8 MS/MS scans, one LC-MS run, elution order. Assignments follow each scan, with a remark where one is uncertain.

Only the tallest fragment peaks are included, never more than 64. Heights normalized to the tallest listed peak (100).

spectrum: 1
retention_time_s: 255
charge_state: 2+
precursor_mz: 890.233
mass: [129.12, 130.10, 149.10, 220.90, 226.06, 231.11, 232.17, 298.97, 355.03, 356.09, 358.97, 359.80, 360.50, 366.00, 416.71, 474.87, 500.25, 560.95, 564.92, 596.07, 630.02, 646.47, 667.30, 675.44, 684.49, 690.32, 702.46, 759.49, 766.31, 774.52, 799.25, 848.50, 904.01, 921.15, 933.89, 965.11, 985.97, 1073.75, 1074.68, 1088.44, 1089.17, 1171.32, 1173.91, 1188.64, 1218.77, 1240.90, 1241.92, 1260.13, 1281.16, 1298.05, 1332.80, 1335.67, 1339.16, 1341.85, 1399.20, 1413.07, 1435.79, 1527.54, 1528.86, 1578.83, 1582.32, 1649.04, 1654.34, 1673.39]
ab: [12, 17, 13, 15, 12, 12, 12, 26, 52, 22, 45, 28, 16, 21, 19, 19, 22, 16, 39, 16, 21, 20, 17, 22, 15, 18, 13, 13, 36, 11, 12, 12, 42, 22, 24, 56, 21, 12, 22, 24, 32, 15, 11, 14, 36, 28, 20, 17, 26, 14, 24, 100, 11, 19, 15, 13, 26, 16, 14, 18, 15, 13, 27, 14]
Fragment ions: no ion series assigned
Best match: none found

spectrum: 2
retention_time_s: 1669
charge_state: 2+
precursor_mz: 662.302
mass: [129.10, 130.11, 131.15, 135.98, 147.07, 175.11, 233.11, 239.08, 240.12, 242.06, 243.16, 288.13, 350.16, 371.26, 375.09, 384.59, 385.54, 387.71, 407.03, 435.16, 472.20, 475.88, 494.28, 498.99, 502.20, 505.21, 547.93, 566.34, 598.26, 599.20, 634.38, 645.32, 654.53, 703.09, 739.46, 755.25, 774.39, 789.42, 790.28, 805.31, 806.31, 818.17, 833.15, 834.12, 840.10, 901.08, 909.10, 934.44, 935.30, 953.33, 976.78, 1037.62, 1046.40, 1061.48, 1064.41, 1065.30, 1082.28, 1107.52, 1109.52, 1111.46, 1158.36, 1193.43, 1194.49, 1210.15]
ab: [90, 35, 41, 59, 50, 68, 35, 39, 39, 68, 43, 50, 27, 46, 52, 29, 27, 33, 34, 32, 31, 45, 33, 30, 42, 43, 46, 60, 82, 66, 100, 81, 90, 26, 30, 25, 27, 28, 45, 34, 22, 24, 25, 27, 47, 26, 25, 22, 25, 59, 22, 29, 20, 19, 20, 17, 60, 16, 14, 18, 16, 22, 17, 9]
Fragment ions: no ion series assigned
Best match: none found

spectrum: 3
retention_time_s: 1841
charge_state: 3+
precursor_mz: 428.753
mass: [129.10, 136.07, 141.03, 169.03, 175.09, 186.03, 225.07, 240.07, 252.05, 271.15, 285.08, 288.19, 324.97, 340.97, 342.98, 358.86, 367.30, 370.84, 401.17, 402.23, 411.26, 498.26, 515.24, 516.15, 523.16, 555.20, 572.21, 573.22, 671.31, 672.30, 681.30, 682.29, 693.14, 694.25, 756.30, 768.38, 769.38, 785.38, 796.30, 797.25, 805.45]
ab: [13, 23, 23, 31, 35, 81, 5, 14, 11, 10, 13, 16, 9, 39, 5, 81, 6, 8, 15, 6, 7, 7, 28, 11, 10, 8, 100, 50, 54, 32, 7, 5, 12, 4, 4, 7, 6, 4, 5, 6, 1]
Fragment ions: no ion series assigned
Best match: unidentified

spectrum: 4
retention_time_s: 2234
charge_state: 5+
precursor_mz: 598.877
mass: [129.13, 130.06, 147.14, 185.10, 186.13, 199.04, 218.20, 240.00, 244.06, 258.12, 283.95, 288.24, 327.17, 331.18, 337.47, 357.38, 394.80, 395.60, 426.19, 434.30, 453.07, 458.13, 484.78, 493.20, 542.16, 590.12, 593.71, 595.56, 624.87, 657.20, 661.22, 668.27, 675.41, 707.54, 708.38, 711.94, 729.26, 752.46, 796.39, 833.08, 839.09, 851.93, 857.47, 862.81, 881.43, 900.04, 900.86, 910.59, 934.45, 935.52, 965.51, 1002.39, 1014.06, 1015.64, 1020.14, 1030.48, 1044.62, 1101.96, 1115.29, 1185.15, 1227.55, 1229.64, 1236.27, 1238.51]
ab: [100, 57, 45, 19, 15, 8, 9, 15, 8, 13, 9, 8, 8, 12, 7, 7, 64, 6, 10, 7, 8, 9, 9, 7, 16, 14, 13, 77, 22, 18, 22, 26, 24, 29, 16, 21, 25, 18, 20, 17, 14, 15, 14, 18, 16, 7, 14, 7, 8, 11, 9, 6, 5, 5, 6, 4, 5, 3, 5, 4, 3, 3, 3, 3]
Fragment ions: no ion series assigned
Best match: unassigned

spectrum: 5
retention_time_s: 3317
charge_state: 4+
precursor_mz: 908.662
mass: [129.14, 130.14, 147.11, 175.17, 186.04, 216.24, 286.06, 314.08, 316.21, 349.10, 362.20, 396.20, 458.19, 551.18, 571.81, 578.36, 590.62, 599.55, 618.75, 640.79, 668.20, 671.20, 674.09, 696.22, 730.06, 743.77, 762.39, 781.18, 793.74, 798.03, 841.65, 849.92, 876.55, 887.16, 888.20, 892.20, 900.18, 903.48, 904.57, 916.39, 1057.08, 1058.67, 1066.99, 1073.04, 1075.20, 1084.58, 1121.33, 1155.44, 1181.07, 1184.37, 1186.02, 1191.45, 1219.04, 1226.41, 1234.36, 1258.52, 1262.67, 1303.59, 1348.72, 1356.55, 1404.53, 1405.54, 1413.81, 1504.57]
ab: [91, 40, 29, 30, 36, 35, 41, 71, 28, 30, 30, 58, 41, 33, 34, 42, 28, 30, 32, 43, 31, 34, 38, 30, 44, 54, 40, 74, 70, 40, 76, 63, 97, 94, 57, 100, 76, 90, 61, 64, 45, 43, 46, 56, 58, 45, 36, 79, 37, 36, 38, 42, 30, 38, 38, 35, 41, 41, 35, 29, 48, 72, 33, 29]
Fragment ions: no ion series assigned
Best match: unknown

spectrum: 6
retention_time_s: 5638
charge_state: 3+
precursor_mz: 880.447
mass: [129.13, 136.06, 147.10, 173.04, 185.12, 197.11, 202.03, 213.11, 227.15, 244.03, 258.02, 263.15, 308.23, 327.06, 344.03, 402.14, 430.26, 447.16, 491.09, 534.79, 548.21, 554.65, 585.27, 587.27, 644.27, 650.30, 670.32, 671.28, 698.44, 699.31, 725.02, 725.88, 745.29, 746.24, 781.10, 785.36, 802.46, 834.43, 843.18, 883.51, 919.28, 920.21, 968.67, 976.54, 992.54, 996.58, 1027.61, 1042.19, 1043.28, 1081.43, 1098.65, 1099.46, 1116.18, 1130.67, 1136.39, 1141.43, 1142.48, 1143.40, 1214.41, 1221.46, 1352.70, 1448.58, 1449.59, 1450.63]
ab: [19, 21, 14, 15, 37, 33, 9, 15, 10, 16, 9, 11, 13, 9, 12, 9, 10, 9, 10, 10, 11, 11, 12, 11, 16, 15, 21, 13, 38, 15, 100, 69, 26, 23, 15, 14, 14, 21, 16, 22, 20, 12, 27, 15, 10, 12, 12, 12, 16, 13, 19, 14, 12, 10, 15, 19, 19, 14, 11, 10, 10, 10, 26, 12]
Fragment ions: no ion series assigned
Best match: not identified

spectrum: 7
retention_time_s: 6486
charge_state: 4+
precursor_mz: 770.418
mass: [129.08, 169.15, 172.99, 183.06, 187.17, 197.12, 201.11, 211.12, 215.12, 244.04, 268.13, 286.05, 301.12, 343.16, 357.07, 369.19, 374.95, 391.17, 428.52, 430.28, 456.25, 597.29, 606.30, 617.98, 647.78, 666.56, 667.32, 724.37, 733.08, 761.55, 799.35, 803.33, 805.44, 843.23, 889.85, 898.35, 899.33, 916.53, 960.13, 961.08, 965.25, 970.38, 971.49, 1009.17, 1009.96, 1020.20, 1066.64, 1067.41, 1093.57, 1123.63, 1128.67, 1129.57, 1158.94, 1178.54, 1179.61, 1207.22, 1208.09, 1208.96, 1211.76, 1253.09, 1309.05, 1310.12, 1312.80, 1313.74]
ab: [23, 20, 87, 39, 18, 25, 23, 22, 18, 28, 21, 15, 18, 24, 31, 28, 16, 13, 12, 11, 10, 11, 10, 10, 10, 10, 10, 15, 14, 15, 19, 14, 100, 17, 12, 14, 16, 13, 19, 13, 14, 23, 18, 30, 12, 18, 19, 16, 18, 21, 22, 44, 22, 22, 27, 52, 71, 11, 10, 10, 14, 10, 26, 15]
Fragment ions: 369.19 = y3; 597.29 = y5; 898.35 = y8; 1009.17 = y18++; 1066.64 = y19++; 1158.94 = y21++; 1207.22 = y22++; 805.44 = y22+++; 215.12 = b2; 286.05 = b3; 357.07 = b4; 456.25 = b5; 666.56 = b7; 970.38 = b19++; 197.12 = b2-H2O; 268.13 = b3-H2O; 187.17 = a2
Best match: ITAAVPLPALDGSIFTKEDLQSTLLDGHR [high, 99%]
Elemental formula: C137H224N36O44 | Stretches of unproven order: I1-T2, P6-L7, A9-L10, G12-D19, L20-Q21, S22-L24, L25-D26, G27-R29

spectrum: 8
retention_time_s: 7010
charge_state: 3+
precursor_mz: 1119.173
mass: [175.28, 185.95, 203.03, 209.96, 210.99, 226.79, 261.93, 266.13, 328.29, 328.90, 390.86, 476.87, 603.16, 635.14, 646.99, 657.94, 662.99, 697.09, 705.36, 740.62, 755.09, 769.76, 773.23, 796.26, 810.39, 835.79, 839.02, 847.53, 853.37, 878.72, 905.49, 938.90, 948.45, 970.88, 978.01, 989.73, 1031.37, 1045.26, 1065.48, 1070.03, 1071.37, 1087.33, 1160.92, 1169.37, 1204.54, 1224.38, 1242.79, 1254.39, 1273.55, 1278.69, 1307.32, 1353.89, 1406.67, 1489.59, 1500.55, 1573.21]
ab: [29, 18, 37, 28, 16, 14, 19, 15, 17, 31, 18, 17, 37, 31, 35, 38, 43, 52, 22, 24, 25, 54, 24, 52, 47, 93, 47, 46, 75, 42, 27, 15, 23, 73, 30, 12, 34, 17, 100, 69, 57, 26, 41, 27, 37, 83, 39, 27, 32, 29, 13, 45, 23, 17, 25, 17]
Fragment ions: no ion series assigned
Best match: unknown

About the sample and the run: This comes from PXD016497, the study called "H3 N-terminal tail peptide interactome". The sample originates from Xenopus laevis. The study asks why the histone variant H3.3, and in particular its serine 31, is required for Xenopus gastrulation. Biotinylated H3.3 N-terminal tail peptides (wild type, S31A, phospho-mimic S31D) were used as baits in pull-downs from interphase or mitotic Xenopus egg extracts to identify proteins attracted or repelled by the S31 change. Experimental condition: material: egg extract; extract: biotinylated H3.3 N-terminal tail peptide pull-down, streptavidin beads. Cleaved with trypsin. Spectra were recorded on Orbitrap Fusion using HCD fragmentation. Expect fragment mass errors of up to 0.5 m/z.